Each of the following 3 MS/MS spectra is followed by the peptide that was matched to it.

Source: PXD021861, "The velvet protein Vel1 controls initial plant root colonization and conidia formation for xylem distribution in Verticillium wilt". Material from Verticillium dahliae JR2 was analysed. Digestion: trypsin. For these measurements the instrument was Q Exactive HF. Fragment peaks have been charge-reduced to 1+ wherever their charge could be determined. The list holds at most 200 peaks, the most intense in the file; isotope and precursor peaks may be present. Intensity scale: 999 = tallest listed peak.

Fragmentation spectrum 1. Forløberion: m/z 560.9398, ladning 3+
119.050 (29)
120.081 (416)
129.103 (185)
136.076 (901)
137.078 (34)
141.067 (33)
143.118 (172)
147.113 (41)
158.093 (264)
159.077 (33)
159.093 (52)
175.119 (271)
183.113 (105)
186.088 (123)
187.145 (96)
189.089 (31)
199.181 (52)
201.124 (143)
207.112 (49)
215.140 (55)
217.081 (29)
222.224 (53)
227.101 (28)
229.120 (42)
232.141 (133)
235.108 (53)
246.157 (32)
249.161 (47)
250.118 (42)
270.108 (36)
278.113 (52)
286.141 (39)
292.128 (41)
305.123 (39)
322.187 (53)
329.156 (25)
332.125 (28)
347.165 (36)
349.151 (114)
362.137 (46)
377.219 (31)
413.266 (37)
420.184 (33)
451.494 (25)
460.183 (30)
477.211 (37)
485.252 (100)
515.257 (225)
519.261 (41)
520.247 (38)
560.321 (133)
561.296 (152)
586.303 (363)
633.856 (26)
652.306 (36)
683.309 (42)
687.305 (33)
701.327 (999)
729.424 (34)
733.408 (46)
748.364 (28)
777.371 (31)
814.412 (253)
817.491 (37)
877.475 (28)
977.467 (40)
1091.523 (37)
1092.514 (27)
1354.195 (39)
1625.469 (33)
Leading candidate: NAYAGINYIDTYFR [very high, 99%]
Annotated peaks: imm(F) 120.081; imm(Y) 136.076; imm(Y) M+1 137.078; a2 158.093; y1 175.119; b2 186.088; int DT-CO 189.089; int ID-CO 201.124; int AY-CO 207.112; int DT 217.081; int ID 229.120; int AY 235.108; int NY-CO 250.118; int NY 278.113; int YAG 292.128; y2 322.187; b3-NH3 332.125; b3 349.151; b4 420.184; b5-NH3 460.183; b5 477.211; y3 485.252; y4 586.303; b7-NH3 687.305; y5 701.327; y12++ 748.364; y6 814.412; y7 977.467; y8 1091.523

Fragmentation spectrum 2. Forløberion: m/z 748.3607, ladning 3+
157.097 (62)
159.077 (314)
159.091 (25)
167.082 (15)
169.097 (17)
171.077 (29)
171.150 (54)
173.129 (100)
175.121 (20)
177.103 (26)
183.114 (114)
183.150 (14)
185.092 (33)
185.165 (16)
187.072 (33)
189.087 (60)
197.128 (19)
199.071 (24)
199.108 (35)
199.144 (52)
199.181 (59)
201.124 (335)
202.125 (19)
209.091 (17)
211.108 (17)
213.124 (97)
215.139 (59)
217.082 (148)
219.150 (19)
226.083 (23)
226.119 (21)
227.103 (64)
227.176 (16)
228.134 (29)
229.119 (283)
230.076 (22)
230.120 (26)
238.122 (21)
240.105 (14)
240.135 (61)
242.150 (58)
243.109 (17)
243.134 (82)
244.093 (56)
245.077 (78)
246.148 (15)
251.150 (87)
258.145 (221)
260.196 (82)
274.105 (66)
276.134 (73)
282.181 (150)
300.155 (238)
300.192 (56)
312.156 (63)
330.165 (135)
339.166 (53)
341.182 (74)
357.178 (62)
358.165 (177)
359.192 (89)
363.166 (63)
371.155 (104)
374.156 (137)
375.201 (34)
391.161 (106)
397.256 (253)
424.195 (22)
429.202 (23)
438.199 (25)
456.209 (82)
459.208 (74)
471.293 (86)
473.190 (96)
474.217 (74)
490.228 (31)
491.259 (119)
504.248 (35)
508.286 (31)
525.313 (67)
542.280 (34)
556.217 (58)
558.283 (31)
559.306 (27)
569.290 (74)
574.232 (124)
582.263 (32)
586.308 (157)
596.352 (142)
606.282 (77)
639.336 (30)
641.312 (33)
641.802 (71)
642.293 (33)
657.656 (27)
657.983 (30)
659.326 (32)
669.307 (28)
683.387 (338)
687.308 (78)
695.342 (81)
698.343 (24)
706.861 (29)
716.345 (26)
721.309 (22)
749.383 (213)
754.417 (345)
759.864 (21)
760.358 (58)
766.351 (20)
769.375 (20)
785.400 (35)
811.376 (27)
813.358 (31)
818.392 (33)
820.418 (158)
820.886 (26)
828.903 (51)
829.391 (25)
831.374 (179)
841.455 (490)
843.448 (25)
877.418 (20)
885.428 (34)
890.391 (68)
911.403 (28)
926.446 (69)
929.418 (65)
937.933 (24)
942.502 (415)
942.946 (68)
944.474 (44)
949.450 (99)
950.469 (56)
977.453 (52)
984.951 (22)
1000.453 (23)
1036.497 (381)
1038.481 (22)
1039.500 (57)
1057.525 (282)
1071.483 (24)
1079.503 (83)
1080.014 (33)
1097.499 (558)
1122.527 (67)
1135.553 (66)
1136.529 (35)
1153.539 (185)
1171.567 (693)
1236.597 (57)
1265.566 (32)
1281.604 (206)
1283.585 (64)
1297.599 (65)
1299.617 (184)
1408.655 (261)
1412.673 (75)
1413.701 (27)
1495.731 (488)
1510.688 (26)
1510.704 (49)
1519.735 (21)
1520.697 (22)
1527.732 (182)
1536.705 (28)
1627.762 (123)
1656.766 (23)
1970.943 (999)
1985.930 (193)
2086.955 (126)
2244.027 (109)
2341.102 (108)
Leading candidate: TGVTDLEDLQNDTSASAQHLK [very high, 99%]
Annotated peaks: int GV 157.097; b2 159.077; int TS-H2O 171.077; int VT-CO 173.129; int VT-H2O 183.114; int TS 189.087; int TD-H2O 199.071; int VT 201.124; int VT M+1 202.125; int LE-CO 215.139; int TD 217.082; int DL 229.119; int ND 230.076; int DL M+1 230.120; b3-H2O 240.135; int LQ 242.150; int QN 243.109; int LE 243.134; int ED 245.077; int HL 251.150; b3 258.145; y2 260.196; int TDL-H2O 312.156; int TDL 330.165; b4-H2O 341.182; int DLQ 357.178; b4 359.192; y3 397.256; int SAQH 424.195; b5-H2O 456.209; int TDLE 459.208; int DLED 473.190; b5 474.217; y4-NH3 508.286; y4 525.313; b6-H2O 569.290; y5 596.352; y12-H2O++ 641.312; y12-NH3++ 641.802; y6 683.387; b7-H2O 698.343; y13++ 706.861; b7 716.345; y7 754.417; b8-H2O 813.358; y15++ 828.903; b8 831.374; y8 841.455; y16++ 885.428; b9-H2O 926.446; y9 942.502; y17++ 942.946; y18-NH3++ 984.951; y10-H2O 1039.500; y10 1057.525; y11 1171.567; y12-H2O 1281.604; b12-H2O 1283.585; y12 1299.617; y14-NH3 1510.704; y14 1527.732; y15 1656.766; y18 1985.930

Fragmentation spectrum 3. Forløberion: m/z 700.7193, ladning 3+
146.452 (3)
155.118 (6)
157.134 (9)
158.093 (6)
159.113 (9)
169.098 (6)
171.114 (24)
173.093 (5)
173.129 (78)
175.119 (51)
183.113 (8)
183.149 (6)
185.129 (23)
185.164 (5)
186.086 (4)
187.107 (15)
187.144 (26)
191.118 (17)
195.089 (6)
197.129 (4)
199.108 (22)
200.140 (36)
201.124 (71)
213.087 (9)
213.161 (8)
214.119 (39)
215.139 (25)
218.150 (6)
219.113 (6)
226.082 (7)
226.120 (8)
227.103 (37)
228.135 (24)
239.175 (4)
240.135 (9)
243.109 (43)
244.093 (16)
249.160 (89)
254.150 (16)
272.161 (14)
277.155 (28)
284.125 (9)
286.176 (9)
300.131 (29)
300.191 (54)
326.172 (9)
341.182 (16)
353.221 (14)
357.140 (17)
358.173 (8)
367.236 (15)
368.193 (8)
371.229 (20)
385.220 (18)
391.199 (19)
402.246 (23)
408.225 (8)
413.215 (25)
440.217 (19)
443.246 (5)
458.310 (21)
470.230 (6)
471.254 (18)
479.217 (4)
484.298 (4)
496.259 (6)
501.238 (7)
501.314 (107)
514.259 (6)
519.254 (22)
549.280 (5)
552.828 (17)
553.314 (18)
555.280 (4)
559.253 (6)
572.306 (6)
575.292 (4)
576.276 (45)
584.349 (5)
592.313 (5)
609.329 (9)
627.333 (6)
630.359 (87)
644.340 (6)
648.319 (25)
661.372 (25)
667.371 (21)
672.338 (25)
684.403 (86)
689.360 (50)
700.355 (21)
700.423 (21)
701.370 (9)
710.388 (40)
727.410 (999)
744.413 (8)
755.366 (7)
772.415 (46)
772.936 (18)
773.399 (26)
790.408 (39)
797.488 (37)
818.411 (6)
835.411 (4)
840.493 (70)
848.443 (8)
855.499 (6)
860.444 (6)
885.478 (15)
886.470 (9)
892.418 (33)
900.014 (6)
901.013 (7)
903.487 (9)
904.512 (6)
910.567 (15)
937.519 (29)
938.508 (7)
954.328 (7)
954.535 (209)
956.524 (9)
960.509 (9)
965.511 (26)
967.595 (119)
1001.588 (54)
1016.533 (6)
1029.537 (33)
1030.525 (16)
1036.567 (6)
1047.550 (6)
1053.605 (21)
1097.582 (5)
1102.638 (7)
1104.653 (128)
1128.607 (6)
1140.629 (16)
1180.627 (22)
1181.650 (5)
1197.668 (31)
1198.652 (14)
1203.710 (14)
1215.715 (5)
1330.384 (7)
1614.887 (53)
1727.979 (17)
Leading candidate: YINQGITLGSVNLPEVNLR [very high, 99%]
Annotated peaks: y1-NH3 158.093; int SV-CO 159.113; int SV-H2O 169.098; int GI 171.114; y1 175.119; int QG 186.086; int SV 187.107; int IT-CO 187.144; int IT-H2O 197.129; int PE-CO 199.108; int IN-CO 200.140; int VN 214.119; int IT 215.139; int PE 227.103; int IN 228.135; int NQ 243.109; a2 249.160; int GIT-H2O 254.150; int GIT 272.161; b2 277.155; int NQG 300.131; int PEV 326.172; int GSVN 358.173; y3-NH3 385.220; b3 391.199; y3 402.246; int INQG 413.215; int PEVN 440.217; y4 501.314; b4 519.254; b5-NH3 559.253; b5 576.276; y5 630.359; b6-NH3 672.338; b6 689.360; y6-NH3 710.388; y6 727.410; b7 790.408; y7 840.493; b8-H2O 885.478; b8-NH3 886.470; b8 903.487; y8-NH3 937.519; y8 954.535; b9 960.509; b10-H2O 1029.537; b10-NH3 1030.525; b10 1047.550; y9 1053.605; b11-H2O 1128.607; y10 1140.629; y11-NH3 1180.627; y11 1197.668